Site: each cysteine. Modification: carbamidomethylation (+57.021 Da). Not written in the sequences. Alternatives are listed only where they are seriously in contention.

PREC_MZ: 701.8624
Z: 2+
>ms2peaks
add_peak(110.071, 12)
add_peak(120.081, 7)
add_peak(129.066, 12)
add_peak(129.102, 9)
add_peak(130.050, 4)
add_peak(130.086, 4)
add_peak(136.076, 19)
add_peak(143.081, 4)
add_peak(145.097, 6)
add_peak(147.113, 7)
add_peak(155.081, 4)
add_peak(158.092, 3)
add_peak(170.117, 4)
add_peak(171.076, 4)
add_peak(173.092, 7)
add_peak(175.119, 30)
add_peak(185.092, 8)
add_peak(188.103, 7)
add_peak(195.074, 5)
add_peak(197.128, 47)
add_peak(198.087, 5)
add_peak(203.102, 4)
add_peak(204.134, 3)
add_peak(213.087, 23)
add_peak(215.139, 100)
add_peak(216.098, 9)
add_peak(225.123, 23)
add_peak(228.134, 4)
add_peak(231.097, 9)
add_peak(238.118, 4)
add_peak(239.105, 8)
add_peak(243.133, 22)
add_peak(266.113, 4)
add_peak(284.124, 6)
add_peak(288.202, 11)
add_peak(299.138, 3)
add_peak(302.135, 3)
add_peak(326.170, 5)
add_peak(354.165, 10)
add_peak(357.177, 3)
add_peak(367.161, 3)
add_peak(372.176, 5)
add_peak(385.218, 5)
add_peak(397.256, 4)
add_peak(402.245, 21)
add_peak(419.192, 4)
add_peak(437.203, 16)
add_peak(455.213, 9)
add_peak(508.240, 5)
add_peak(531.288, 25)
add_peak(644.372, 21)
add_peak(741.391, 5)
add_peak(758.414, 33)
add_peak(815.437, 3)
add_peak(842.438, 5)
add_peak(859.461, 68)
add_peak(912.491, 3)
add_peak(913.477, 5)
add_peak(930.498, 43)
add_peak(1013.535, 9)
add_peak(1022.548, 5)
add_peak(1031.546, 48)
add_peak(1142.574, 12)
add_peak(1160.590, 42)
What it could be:
- EIETATNLENIR, secure, 99%
Modifications: none
Molecular formula: C58H99N17O23
Calculated monoisotopic mass: 1401.7100 Da
Intensity explained: 75%
Bond coverage: 10 of 11
Precursor neutral mass: 1401.710 Da
Order not fixed by the main ion series: E1-I2
Ions assigned: {"175.119": "y1 +R", "288.202": "y2 +I", "402.245": "y3 +N", "531.288": "y4 +E", "644.372": "y5 +L", "758.414": "y6 +N", "859.461": "y7 +T", "930.498": "y8 +A", "1031.546": "y9 +T", "1160.590": "y10 +E", "243.133": "b2 +EI", "372.176": "b3 +E", "158.092": "y1-NH3", "385.218": "y3-NH3", "741.391": "y6-NH3", "842.438": "y7-NH3", "912.491": "y8-H2O", "913.477": "y8-NH3", "1013.535": "y9-H2O", "1142.574": "y10-H2O", "225.123": "b2-H2O", "354.165": "b3-H2O", "455.213": "b4-H2O", "215.139": "a2", "145.097": "int. TA-CO", "155.081": "int. TA-H2O", "173.092": "int. TA", "188.103": "int. TN-CO", "198.087": "int. TN-H2O", "203.102": "int. ET-CO", "213.087": "int. ET-H2O", "216.098": "int. TN", "228.134": "int. NL", "231.097": "int. ET", "284.124": "int. ETA-H2O", "302.135": "int. ETA", "357.177": "int. NLE"}

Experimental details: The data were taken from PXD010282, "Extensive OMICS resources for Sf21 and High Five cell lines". Species listed for the study: Spodoptera frugiperda and Trichoplusia ni. The sample: strain: Sf21; material: cells; extract: tryptic peptides, high pH reversed-phase prefractionated; method: MaxQuant Andromeda peak list, HCD FTMS. Protease: trypsin. The software merged each recognised isotope cluster into one peak at charge 1.